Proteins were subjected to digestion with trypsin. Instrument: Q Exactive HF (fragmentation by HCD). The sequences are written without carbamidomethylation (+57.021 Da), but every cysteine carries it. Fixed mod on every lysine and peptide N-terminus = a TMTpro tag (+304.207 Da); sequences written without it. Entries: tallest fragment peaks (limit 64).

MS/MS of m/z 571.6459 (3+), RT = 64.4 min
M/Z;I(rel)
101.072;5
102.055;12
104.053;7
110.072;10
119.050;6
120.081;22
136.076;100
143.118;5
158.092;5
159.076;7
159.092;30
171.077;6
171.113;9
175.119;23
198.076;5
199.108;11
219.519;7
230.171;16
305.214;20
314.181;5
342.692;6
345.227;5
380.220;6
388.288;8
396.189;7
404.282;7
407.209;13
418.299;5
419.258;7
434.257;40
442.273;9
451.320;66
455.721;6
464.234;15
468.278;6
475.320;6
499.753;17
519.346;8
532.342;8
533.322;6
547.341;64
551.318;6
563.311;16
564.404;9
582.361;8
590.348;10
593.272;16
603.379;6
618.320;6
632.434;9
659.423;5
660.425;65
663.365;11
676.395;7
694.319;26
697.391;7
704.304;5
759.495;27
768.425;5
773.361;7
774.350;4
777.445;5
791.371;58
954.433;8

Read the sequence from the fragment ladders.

The uncharged mass of the precursor at m/z 571.6459 (3+) is 1711.916 Da.

With water plus a proton (19.018) as the starting point, the y ladder from the C-terminus reads:
y1 175.119: +156.101 = R
y3 407.209: +232.090 = perhaps M + T (order unknown)
y? 593.272: +186.063 = perhaps W, or A + D, or E + G (order unknown)
y? 694.319: +101.047 = T
y? 791.371: +97.052 = P
y? 954.433: +163.062 = Y
Intact peptide (MH+) less the final y ion: 758.49 = an open gap

We read the b series from the N-terminus, starting from a proton (1.007):
b1 434.257: +433.250 = E with the terminal +304.21
b2 547.341: +113.084 = L/I
b3 660.425: +113.084 = L/I
b4 759.495: +99.070 = V

Together the steps give ELLVYPT[gap 186.063][gap 232.090]R, with each open stretch written as its mass. Read L as L or I.

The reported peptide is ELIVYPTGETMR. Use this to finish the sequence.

186.063 Da is GE, whose residues add up to 186.064.
232.090 Da is TM, whose residues add up to 232.088.
The whole peptide comes to 1711.914 Da, against 1711.916 measured.

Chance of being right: 99%
Fragment matches: 175.12: y1, 407.21: y3, 593.27: y5, 694.32: y6, 791.37: y7, 396.19: y7++, 954.43: y8, 434.26: b1, 547.34: b2, 660.43: b3, 759.50: b4, 158.09: y1-NH3, 773.36: y7-H2O, 774.35: y7-NH3, 519.35: a2, 632.43: a3, 159.08: int(TG), 171.11: int(PT-CO), 199.11: int(PT), 102.06: Imm-E, 104.05: Imm-M, 136.08: Imm-Y, 305.21: whole tag